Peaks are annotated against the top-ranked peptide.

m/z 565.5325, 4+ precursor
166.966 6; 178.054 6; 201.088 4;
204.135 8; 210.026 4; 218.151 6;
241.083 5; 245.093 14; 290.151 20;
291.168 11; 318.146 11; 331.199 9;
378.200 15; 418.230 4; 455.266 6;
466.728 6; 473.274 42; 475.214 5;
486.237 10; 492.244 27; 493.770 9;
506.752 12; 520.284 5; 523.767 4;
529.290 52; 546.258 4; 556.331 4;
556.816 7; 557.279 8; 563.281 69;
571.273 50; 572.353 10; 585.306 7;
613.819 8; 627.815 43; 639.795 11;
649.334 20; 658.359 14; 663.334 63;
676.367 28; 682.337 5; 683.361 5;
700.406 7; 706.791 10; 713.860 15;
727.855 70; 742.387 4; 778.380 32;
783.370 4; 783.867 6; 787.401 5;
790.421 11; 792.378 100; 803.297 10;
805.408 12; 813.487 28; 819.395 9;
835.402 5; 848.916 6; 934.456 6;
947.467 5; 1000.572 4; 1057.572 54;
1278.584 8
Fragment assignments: y2 at 204.135; y3 at 291.168; y4 at 378.200; y5 at 492.244; y6 at 563.281; y7 at 676.367; y8 at 805.408; y9 at 934.456; b8++ at 506.752; b9++ at 571.273; b10++ at 627.815; b11++ at 663.334; b12++ at 727.855; b13++ at 792.378; b14++ at 848.916; y5-NH3 at 475.214; y6-NH3 at 546.258; y7-H2O at 658.359; y8-H2O at 787.401; b13-H2O++ at 783.370; b13-NH3++ at 783.867; internal AE at 201.088
Candidate: RQAQQERDELAEEIANSSGK, 99%
Modified residues: none
Theoretical neutral mass: 2258.0887 Da
Precursor mass error: +5.4 ppm
Intensity explained: 52%
Backbone bonds with an ion: 11 of 19
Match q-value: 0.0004
Species: Equus caballus
Observed mass: 2258.101 Da
Residues whose order the peaks leave open: R1-D8, G19-K20

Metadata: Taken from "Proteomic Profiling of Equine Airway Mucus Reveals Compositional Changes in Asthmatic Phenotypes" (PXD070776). The specimen is from Equus caballus. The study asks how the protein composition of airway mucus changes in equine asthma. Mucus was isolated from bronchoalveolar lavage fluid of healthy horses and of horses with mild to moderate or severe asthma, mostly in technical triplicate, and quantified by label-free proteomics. The sample: material: airway mucus from bronchoalveolar lavage fluid; extract: Alcian Blue precipitated mucus pellet, FASP tryptic digest. Enzyme: trypsin. Instrument used: Q Exactive HF. Fragmentation used: HCD.